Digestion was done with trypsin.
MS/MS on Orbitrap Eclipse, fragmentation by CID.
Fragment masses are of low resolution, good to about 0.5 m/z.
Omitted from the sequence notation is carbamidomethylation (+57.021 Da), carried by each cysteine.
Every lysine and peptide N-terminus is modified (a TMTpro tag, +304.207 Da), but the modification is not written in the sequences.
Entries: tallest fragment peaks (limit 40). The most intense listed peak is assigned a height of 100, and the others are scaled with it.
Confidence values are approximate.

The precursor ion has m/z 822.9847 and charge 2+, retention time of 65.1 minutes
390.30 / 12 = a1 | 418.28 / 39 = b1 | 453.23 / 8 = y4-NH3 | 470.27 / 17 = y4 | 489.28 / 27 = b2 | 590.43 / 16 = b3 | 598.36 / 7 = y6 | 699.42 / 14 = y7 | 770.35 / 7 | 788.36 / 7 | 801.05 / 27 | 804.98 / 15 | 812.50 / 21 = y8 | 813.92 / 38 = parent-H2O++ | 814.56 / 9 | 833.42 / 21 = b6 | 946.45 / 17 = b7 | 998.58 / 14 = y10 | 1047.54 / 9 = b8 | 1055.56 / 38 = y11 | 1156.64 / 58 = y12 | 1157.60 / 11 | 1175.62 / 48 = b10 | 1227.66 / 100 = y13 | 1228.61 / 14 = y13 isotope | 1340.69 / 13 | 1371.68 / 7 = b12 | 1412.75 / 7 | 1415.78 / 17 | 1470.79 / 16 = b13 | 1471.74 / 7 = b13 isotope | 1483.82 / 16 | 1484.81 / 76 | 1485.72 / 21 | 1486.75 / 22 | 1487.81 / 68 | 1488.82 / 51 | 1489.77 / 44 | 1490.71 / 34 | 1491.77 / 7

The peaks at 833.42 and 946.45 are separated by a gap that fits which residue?
gap=113.03; residue=leucine or isoleucine (L/I); residue mass=113.08

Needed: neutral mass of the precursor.
The neutral mass is 1643.955 Da, from (m/z − 1.00728) × 2.

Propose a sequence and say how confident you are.
1. LATGGEITGAPVVR (near certain)

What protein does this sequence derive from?
Serine/threonine-protein kinase AfsK (KY5_3525c, A0A291QAN7), residues 745 to 758.

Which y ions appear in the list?
y4, y6, y7, y8, y10, y11, y12 and y13.

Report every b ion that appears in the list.
b1, b2, b3, b6, b7, b8, b10, b12 and b13.